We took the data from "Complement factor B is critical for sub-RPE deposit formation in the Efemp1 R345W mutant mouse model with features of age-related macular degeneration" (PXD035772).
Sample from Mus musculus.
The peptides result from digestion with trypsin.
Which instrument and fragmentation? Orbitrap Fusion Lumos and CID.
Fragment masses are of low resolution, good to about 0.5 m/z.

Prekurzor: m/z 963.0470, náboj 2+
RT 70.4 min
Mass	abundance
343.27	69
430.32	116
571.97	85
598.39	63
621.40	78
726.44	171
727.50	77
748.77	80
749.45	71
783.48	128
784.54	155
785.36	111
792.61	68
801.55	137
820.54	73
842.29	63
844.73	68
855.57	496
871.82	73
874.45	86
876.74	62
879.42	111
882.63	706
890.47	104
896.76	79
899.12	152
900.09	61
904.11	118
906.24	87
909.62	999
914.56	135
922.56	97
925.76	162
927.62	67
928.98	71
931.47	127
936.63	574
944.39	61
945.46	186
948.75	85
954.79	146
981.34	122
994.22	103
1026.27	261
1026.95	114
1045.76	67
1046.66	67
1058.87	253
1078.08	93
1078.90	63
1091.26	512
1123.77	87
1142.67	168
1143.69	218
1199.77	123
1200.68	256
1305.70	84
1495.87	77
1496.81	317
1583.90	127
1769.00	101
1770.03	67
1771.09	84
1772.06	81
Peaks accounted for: 343.27 = b1, 430.32 = b2, 571.97 = y9++, 598.39 = b4, 621.40 = y4, 726.44 = b5, 727.50 = b5 13C, 748.77 = y13++, 749.45 = y5, 783.48 = b6, 820.54 = y6, 931.47 = y7-NH3, 948.75 = y7, 1045.76 = y8, 1142.67 = y9, 1199.77 = y10, 1495.87 = y13
Rank 1: (tmt)-LSPAQGPPQAQSSAK(tmt) 90%
Matched intensity: 17% | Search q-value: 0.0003 | Order taken from the database: P3-A4, S12-K15